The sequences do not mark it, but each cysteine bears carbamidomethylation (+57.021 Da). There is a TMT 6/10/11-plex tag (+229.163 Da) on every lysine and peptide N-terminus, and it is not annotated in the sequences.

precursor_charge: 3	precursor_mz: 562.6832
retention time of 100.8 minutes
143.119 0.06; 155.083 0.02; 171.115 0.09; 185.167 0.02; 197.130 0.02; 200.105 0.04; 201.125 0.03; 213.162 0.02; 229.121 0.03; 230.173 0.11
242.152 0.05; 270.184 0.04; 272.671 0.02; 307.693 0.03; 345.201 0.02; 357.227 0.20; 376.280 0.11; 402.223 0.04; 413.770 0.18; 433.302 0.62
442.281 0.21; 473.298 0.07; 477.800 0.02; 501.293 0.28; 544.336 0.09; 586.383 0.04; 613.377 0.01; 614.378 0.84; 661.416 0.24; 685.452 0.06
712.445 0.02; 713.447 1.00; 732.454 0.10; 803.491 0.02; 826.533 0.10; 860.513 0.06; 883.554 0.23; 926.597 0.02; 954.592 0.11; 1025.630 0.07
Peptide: DGVLVLGAAVEGK
Posterior probability: 99%
Modified residues: only the fixed ones | Elemental formula: C70[13C]8H134N16[15N]2O22 | Theoretical neutral mass: 1685.0129 Da | Error: +8.8 ppm | Cleavages seen: 11 of 12 | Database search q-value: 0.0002 | Protein match: Alanine--tRNA ligase (alaS, Q24UT2) | Protein's organism: Desulfitobacterium hafniense
Explained peaks:
143.119 0.06 (int(LG-CO)); 155.083 0.02 (n/a); 171.115 0.09 (int(LG)); 185.167 0.02 (int(VL-CO)); 197.130 0.02 (n/a); 200.105 0.04 (int(GAA)); 201.125 0.03 (int(VE-CO)); 213.162 0.02 (int(VL)); 229.121 0.03 (int(VE)); 230.173 0.11 (tag ion)
242.152 0.05 (int(LGA)); 270.184 0.04 (int(GVL)); 272.671 0.02 (y3-H2O++); 307.693 0.03 (n/a); 345.201 0.02 (b1+); 357.227 0.20 (n/a); 376.280 0.11 (y1+); 402.223 0.04 (b2+); 413.770 0.18 (n/a); 433.302 0.62 (y2+)
442.281 0.21 (n/a); 473.298 0.07 (a3+); 477.800 0.02 (n/a); 501.293 0.28 (b3+); 544.336 0.09 (y3-H2O+); 586.383 0.04 (a4+); 613.377 0.01 (n/a); 614.378 0.84 (b4+); 661.416 0.24 (y4+); 685.452 0.06 (a5+)
712.445 0.02 (n/a); 713.447 1.00 (b5+); 732.454 0.10 (y5+); 803.491 0.02 (y6+); 826.533 0.10 (b6+); 860.513 0.06 (y7+); 883.554 0.23 (b7+); 926.597 0.02 (a8+); 954.592 0.11 (b8+); 1025.630 0.07 (b9+)

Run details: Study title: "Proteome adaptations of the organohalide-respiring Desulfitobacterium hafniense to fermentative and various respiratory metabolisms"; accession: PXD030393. This one is from Desulfitobacterium hafniense DCB-2. Sample conditions: strain: DCB-2; material: cells; extract: OFF-Gel peptide fraction; fraction: 01. Proteins were subjected to digestion with trypsin. Acquisition details: instrument Orbitrap Fusion Lumos, fragmentation HCD.